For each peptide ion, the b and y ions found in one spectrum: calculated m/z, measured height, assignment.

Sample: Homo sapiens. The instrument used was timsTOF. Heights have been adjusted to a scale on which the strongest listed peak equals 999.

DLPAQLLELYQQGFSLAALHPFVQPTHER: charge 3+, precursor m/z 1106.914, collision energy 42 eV
326.171 492 b3
397.208 353 b4
525.267 432 b5
542.268 298 y4
624.318 497 y10++
638.351 403 b6
680.860 194 y11++
751.435 507 b7
767.379 298 y6
880.477 472 b8
954.000 378 y17++
993.562 263 b9
1013.516 318 y8
1018.029 333 y18++
1082.058 408 y19++
1110.569 437 y9
1163.590 999 y20++
1220.132 253 y21++
1247.628 129 y10
1284.653 323 y22++
1341.195 154 y23++
1397.737 447 y24++

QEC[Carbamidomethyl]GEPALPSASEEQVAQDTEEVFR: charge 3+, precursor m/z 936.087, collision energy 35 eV
604.203 641 b5
701.256 358 b6
833.881 999 y14++
885.377 597 b8
895.416 447 y7
912.916 515 y16++
961.442 775 y17++
1069.462 224 b10
1094.511 858 y9
1193.580 432 y10

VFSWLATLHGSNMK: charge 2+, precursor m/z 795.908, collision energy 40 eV
247.144 529 b2
278.153 578 y2
334.176 281 b3
392.196 205 y3
479.228 572 y4
520.255 486 b4
536.250 864 y5
633.340 340 b5
673.309 999 y6
786.393 211 y7
805.424 200 b7
887.440 232 y8
958.477 389 y9
1055.567 464 b9
1071.562 211 y10
1112.589 437 b10
1257.641 410 y11
1313.664 135 b12
1344.673 443 y12

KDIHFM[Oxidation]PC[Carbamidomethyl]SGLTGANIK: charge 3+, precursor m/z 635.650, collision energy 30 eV
494.272 523 b4
502.298 320 y5
595.260 406 b10++
603.346 648 y6
641.341 211 b5
651.802 531 b11++
702.326 617 b12++
716.430 648 y7
773.452 421 y8
860.484 398 y9
879.919 999 b16++
888.924 632 y16++
1020.514 390 y10
1117.567 507 y11